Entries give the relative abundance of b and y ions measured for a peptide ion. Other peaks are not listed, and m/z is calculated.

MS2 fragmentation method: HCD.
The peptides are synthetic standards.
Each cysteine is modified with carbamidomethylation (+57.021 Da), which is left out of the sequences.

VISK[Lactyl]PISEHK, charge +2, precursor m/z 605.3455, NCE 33
147.1128	7	y1+
213.1598	23	b2+
284.1717	16	y2+
300.1918	4	b3+
355.6952	2	y6++
413.2143	3	y3+
455.7533	4	y7++
499.2693	6	y8++
500.2463	14	y4+
500.3079	1	b4+
555.8113	2	y9++
613.3304	4	y5+
710.3832	100	y6+
710.4447	1	b6+
910.4993	9	y7+
997.5313	63	y8+
1110.6154	3	y9+

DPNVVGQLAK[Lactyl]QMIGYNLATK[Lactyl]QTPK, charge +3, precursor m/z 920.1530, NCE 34
147.1128	56	y1+
213.0870	21	b2+
244.1656	43	y2+
327.1299	67	b3+
345.2133	32	y3+
426.1983	100	b4+
473.2718	16	y4+
525.2667	64	b5+
547.7957	22	b10++
673.3879	23	y5+
710.3468	19	b7+
774.4356	59	y6+
823.4308	65	b8+
845.4727	72	y7+
894.4680	68	b9+
958.5568	32	y8+
1072.5997	35	y9+
1094.5841	24	b10+
1222.6426	27	b11+
1292.6844	92	y11+
1536.8091	19	y13+

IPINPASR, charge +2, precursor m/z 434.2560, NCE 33
175.1190	45	y1+
211.1441	35	b2+
215.6241	4	y4++
262.1510	2	y2+
324.2282	1	b3+
329.1876	2	y6++
333.1881	2	y3+
377.7140	31	y7++
430.2408	59	y4+
438.2711	2	b4+
544.2838	100	y5+
657.3679	55	y6+
754.4206	43	y7+

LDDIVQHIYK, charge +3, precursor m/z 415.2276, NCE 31
147.1128	87	y1+
229.1183	82	b2+
280.6632	2	y4++
310.1761	29	y2+
344.1452	68	b3+
344.6925	5	y5++
394.2267	34	y6++
411.2112	3	b7++
423.2602	28	y3+
450.7687	29	y7++
508.2822	30	y8++
549.2849	1	b9++
560.3191	45	y4+
565.7957	59	y9++
688.3777	47	y5+
787.4461	100	y6+
821.4152	25	b7+
900.5302	5	y7+
1015.5571	2	y8+